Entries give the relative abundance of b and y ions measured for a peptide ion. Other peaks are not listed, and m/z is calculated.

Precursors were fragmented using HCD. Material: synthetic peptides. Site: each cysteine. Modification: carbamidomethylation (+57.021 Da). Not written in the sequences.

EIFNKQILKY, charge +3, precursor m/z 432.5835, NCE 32
(182.081, 37)(y1) (243.134, 20)(b2) (310.176, 100)(y2) (396.753, 5)(y6++) (423.260, 44)(y3) (453.774, 13)(y7++)
(527.308, 11)(y8++) (536.344, 11)(y4) (664.403, 7)(y5) (760.399, 3)(b6) (792.498, 7)(y6)

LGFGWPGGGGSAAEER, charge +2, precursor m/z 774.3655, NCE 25
(304.162, 2)(y2) (318.181, 1)(b3) (375.203, 3)(b4) (494.228, 16)(y11++) (561.282, 24)(b5) (587.268, 6)(y12++)
(615.779, 1)(y13++) (658.335, 2)(b6) (689.313, 3)(y14++) (776.353, 2)(y8) (833.375, 3)(y9) (890.396, 5)(y10)
(987.449, 100)(y11) (1173.528, 2)(y12) (1230.550, 2)(y13)

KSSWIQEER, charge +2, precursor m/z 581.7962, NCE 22
(304.162, 67)(y2) (859.431, 33)(b7) (947.458, 67)(y7) (1034.490, 100)(y8)

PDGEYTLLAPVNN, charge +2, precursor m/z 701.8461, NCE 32
(133.061, 78)(y1) (213.087, 14)(b2) (247.104, 95)(y2) (270.108, 14)(b3) (399.151, 42)(b4) (443.225, 100)(y4)
(514.262, 44)(y5) (562.214, 24)(b5) (663.262, 17)(b6) (776.346, 28)(b7) (889.430, 18)(b8) (960.467, 23)(b9)

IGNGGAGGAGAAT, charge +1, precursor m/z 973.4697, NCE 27
(504.241, 57)(y7) (575.278, 27)(y8) (584.279, 28)(b8) (655.316, 35)(b9) (689.321, 37)(y10) (712.337, 23)(b10)
(783.374, 76)(b11) (803.364, 20)(y11) (854.411, 100)(b12)

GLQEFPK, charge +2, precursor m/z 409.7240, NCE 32
(147.113, 18)(y1) (171.113, 18)(b2) (244.166, 100)(y2) (299.171, 2)(b3) (381.213, 2)(y6++) (391.234, 29)(y3)
(520.277, 12)(y4) (648.335, 27)(y5)